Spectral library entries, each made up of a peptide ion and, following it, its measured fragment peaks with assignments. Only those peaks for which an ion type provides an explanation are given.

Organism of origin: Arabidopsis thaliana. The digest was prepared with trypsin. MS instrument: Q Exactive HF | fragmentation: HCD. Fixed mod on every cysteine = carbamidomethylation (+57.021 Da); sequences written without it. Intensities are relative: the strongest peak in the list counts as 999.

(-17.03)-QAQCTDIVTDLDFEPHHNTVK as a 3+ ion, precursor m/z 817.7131
101.071	169	imm. Q
120.081	73	imm. F
129.102	99	y1-H2O
133.043	93	imm. C(cam)
147.113	108	y1
155.081	44	a2
173.129	161	internal VT-CO
183.076	158	b2
200.103	168	internal AQ
201.123	145	internal VT
217.082	50	internal TD
229.118	115	internal DI
246.181	45	y2
283.139	57	a3
311.135	999	b3
316.150	36	internal VTD
330.163	98	internal TDI
347.228	33	y3
377.112	187	internal CTD
416.724	47	y7²⁺
429.235	39	internal TDIV
445.190	51	internal TDLD
461.269	104	y4
471.165	212	b4
554.779	57	y9²⁺
598.329	90	y5
668.833	101	y11²⁺
669.224	39	b6-H2O
687.238	160	b6
726.344	41	y12²⁺
776.875	276	y13²⁺
826.410	429	y14²⁺
832.444	357	y7
882.946	126	y15²⁺
940.466	175	y16²⁺
961.468	104	y8
990.990	184	y17²⁺
1071.002	56	y18²⁺
1108.540	107	y9
1223.583	120	y10
1451.668	35	y12
1552.728	51	y13
Estimated confidence: 0.99

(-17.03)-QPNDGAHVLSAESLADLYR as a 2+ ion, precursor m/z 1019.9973
110.071	205	imm. H
175.119	255	y1
230.075	67	internal ND
237.135	117	internal HV
287.097	58	internal NDG
338.183	72	y2
451.266	382	y3
495.187	392	b5
566.299	77	y4
637.328	117	y5
703.281	940	b7
737.390	277	y13²⁺
774.349	91	a8
801.417	290	y15²⁺
802.344	812	b8
837.443	228	y7
915.435	367	b9
966.489	75	y8
1010.984	123	precursor-H2O²⁺
1011.487	307	precursor-NH3²⁺
1037.515	172	y9
1124.552	608	y10
1202.543	136	b12
1237.641	999	y11
1336.708	487	y12
1588.727	86	b16
Estimated confidence: 0.99

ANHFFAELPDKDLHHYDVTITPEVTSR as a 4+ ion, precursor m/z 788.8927
102.056	80	imm. E
110.072	180	imm. H
175.120	26	y1
187.144	25	internal TI-CO
215.140	59	internal TI
251.150	85	internal LH
305.136	96	b3-H2O
323.146	175	b3
344.685	472	y6²⁺
363.200	44	y3
395.205	100	y7²⁺
462.267	100	y4
470.217	99	b4
591.309	76	y5
617.288	30	b5
684.321	105	b17³⁺
688.363	999	y6
717.347	33	b18³⁺
741.703	29	y19³⁺
751.020	89	b19³⁺
759.388	33	y13²⁺
784.632	26	precursor-NH3⁴⁺
817.360	148	b7
818.902	28	y14-H2O²⁺
822.399	35	b21³⁺
902.490	125	y8
930.443	99	b8
944.136	25	y24³⁺
1003.544	152	y9
1102.611	43	y10
1112.055	115	y19²⁺
1117.018	83	b19-H2O²⁺
1217.632	115	y11
1380.710	29	y12
Estimated confidence: 0.99